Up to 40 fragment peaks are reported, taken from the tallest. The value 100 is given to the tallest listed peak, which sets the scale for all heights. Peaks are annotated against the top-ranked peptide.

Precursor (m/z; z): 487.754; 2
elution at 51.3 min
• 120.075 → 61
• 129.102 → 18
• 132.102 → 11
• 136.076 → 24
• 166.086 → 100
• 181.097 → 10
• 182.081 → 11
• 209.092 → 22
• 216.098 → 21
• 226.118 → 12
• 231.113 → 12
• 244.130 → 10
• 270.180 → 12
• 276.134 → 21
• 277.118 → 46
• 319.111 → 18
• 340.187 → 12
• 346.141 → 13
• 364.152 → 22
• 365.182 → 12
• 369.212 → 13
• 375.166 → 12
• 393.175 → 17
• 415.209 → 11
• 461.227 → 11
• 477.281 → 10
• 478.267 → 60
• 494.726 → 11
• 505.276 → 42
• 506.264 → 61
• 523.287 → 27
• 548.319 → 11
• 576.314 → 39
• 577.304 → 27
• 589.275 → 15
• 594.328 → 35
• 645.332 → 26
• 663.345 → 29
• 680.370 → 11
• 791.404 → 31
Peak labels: 166.09 [y1+ +F]; 226.12 [b2+ +QP]; 523.29 [b5+ +SPL]; 594.33 [b6+ +A]; 276.13 [y2-H2O+]; 277.12 [y2-NH3+]; 364.15 [y3-NH3+]; 645.33 [y6-NH3+]; 209.09 [b2-NH3+]; 393.18 [b4-NH3+]; 505.28 [b5-H2O+]; 506.26 [b5-NH3+]; 576.31 [b6-H2O+]; 577.30 [b6-NH3+]; 663.35 [b7-H2O+]; 791.40 [b8-H2O+]; 216.10 [internal SQ]; 369.21 [internal SPLA]
Proposed peptides:
  QPSPLASQF (99%)
Mods: none; Theoretical neutral mass: 973.4869 Da; Matched intensity: 61%; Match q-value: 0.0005; Protein's organism: Homo sapiens; Neutral mass: 973.493 Da; Residues whose order the peaks leave open: Q1-P2, S3-L5, S7-Q8

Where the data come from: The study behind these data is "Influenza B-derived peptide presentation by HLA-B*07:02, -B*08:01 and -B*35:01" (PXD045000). Sample origin: Homo sapiens. Conditions of this sample: strain: C1R.B*35:01; material: B-lymphoblastoid cells; genotype: transfected with HLA-B*35:01; treatment: uninfected; extract: HLA class I peptides immunopurified with W6/32 antibody; fraction: pool 7. The workflow contained no protease digestion step. MS/MS acquired on Q Exactive.